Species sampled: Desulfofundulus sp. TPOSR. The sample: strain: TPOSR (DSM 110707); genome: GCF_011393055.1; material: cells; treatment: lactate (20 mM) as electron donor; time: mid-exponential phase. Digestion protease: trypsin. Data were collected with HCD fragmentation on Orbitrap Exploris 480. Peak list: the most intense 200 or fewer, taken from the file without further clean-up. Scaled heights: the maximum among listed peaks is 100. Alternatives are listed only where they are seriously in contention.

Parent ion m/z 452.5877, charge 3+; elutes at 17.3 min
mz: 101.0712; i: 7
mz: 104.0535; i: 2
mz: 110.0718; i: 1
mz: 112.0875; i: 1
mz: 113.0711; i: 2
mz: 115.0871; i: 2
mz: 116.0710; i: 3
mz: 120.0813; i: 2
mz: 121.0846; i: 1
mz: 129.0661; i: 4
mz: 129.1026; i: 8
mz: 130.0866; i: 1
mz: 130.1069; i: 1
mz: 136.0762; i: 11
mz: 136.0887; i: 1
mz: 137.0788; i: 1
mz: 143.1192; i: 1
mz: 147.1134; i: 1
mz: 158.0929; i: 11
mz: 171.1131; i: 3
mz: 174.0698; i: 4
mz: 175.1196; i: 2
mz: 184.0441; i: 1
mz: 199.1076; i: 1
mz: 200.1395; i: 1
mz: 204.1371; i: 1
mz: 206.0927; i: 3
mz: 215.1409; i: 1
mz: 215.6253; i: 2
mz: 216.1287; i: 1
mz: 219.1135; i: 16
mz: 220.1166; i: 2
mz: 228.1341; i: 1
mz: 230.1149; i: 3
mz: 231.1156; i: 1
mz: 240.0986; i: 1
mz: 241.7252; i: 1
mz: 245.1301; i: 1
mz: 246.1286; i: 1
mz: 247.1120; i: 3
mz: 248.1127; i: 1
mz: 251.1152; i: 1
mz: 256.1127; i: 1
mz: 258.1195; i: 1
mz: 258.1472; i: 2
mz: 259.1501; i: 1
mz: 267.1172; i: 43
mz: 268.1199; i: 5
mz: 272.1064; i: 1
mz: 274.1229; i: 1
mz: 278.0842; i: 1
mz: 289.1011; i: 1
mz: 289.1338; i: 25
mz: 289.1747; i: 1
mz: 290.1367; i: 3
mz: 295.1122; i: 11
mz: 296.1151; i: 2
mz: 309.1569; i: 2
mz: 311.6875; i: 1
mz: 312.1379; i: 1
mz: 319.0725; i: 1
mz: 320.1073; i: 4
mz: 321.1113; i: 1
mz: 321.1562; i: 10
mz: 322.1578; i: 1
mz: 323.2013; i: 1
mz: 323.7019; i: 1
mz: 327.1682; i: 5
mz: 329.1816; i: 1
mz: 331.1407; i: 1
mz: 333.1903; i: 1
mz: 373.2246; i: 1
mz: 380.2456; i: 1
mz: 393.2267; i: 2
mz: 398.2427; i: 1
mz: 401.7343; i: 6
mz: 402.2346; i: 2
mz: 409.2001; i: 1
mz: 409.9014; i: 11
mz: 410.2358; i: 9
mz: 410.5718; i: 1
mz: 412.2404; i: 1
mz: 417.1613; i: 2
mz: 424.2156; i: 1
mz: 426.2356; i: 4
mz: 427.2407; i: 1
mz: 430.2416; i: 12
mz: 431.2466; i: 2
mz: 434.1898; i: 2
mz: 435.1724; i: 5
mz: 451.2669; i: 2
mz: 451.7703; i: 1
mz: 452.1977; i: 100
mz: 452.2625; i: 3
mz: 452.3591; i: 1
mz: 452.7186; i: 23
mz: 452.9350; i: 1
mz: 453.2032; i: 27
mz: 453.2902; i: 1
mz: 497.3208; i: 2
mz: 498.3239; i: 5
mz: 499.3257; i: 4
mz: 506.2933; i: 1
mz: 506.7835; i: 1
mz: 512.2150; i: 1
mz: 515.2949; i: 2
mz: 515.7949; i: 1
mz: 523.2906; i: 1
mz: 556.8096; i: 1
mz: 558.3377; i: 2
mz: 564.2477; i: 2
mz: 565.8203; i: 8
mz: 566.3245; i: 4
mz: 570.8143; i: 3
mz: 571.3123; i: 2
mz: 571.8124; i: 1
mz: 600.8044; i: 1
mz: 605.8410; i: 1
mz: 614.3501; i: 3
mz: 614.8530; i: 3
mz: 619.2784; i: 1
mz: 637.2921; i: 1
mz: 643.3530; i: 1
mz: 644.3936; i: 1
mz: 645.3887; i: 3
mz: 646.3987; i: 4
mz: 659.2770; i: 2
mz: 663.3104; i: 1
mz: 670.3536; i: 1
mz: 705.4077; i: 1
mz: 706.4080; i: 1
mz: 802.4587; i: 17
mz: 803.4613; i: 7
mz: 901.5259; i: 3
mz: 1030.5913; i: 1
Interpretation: GAPTQVPFKPTGR [confident]
Elemental formula: C61H98N18O17; Calculated monoisotopic mass: 1354.7357 Da; Precursor mass error: +4.1 ppm; Matched intensity: 27%; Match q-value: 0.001; Residues the ladder does not order: G1-A2, T11-G12
Assignments: [(802.46, "y7+"), (430.24, "y4+"), (409.90, "y11+++"), (158.09, "y1-NH3+"), (410.24, "y11+++ iso1"), (565.82, "y10++"), (101.07, "a2+"), (803.46, "y7+ iso1"), (401.73, "y7++"), (327.17, "b4+"), (426.24, "int(PTQV)"), (566.32, "y10++ iso1"), (129.07, "b2+"), (614.35, "y11++"), (614.85, "y11++ iso1"), (901.53, "y8+"), (215.63, "y4++"), (402.23, "y7++ iso1"), (120.08, "imm. F"), (431.25, "y4+ iso1"), (309.16, "b4-H2O+"), (515.29, "y9++"), (175.12, "y1+"), (558.34, "y5+"), (705.41, "y6+"), (506.78, "y9-NH3++"), (373.22, "int(PFK)"), (410.57, "y11+++ iso2"), (112.09, "imm. R-NH3"), (670.35, "int(PTQVPF)"), (427.24, "int(PTQV) iso1"), (523.29, "int(PTQVP)"), (329.18, "int(TQV)"), (216.13, "y4++ iso1"), (556.81, "y10-H2O++"), (515.79, "y9++ iso1"), (605.84, "y11-NH3++"), (506.29, "y9-H2O++"), (706.41, "y6+ iso1"), (333.19, "y3+"), (121.08, "imm. F iso1")]